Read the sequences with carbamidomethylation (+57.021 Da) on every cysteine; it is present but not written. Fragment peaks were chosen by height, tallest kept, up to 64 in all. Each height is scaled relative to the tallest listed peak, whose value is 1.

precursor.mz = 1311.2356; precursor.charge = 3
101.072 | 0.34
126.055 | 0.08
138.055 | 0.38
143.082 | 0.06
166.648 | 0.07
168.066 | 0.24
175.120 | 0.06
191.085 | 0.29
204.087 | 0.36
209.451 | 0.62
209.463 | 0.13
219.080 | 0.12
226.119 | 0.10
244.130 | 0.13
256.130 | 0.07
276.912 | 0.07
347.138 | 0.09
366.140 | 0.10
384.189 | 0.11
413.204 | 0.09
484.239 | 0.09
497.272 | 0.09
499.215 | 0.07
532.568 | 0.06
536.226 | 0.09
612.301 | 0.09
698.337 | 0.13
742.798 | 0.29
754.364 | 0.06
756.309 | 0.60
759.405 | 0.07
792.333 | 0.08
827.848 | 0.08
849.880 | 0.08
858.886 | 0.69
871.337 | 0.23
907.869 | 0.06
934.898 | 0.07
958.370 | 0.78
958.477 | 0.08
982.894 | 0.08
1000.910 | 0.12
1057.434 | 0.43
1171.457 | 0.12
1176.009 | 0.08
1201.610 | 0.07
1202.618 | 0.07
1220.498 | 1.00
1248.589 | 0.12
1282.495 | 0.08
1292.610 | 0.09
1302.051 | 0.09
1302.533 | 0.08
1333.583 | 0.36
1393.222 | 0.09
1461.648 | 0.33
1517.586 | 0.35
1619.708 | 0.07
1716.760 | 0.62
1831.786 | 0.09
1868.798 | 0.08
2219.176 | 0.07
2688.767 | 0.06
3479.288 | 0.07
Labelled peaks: 101.072 -> imm(Q), 175.120 -> y1, 191.085 -> a2, 219.080 -> b2, 226.119 -> QP internal, 256.130 -> PGT internal, 347.138 -> b3, 384.189 -> PGTGA internal, 413.204 -> PTDV internal, 484.239 -> PTDVA internal, 497.272 -> PGTGAI internal, 536.226 -> y4, 756.309 -> y6, 849.880 -> y16-H2O^2, 858.886 -> y16^2, 871.337 -> y7, 958.370 -> y8, 1000.910 -> b18^2, 1057.434 -> y9, 1220.498 -> y10, 1333.583 -> y11, 1461.648 -> y13, 1517.586 -> b13, 1619.708 -> y15, 1716.760 -> y16, 1831.786 -> y17
Proposed peptide: SMQPGSDQNHFCQPTDVAVDPGTGAIYVSDGYCNSR with an M+1 precursor (fairly confident)
PTMs: only the fixed ones; Formula: C163H244N48O60S3; Theoretical neutral mass: 3929.6680 Da; Matched intensity: 61%; Bond coverage: 16 of 35; Source protein: Peptidyl-glycine alpha-amidating monooxygenase (PAM, P19021); Organism: Homo sapiens

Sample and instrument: organism=Homo sapiens. Experimental condition: material: stimulated saliva; extract: LysC and trypsin digest; method: nano-LC C18 reversed phase, Q Exactive HF, top12 DDA HCD. Proteins were cut into peptides with trypsin. Fragmentation was carried out by HCD.